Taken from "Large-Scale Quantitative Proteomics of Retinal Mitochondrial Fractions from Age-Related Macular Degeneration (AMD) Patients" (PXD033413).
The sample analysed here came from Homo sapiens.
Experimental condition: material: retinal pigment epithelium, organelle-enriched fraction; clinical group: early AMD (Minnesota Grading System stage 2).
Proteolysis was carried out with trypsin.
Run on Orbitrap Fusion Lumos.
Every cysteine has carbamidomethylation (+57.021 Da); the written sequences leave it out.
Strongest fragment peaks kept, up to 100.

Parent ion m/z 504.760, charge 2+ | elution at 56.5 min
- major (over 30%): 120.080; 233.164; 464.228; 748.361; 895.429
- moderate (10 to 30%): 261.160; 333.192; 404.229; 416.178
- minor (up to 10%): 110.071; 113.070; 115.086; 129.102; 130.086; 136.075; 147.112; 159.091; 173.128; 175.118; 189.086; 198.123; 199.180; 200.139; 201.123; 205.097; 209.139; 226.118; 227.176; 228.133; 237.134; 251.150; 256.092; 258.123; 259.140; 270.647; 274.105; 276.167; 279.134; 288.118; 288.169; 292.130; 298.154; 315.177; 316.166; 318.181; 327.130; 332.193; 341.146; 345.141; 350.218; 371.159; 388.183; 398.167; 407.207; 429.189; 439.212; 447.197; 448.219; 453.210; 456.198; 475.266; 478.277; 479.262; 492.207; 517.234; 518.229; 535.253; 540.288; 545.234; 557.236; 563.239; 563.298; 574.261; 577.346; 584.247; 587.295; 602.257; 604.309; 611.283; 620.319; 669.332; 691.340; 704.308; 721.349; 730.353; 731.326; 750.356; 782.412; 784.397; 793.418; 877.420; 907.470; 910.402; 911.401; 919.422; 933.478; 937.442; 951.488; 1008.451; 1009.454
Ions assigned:
F immonium 120.080
y1-H2O 129.102
y1-NH3 130.086
y1 147.112
W immonium 159.091
internal FG 205.097
a2 233.164
internal GSE-H2O 256.092
internal AW 258.123
b2 261.160
internal GSE 274.105
internal SEA 288.118
internal FGS 292.130
y2-NH3 316.166
b3 318.181
y2 333.192
internal GSEA 345.141
y3 404.229
y8-H2O++ 439.212
y8++ 448.219
y4 475.266
y5 604.309
y6 691.340
y7-H2O 730.353
y7 748.361
y8-H2O 877.420
y8 895.429
Likeliest peptide: IFGSEAAWK
Reliability: confident, 99%
PTMs: none | Molecular formula: C48H69N11O13 | Calculated monoisotopic mass: 1007.5076 Da | Share of listed intensity explained: 63% | Bond coverage: 8 of 8 | Organism: Homo sapiens | Order not fixed by the main ion series: none
Likely co-fragmented peptide: NLLHVTDTGVGMTR (3+), giving y1 175.118, b2 228.133, y2 276.167, y3 407.207, y4 464.228, b4 478.277, y5 563.298, b5 577.346, y6 620.319, b7 793.418, y9 937.442, b9 951.488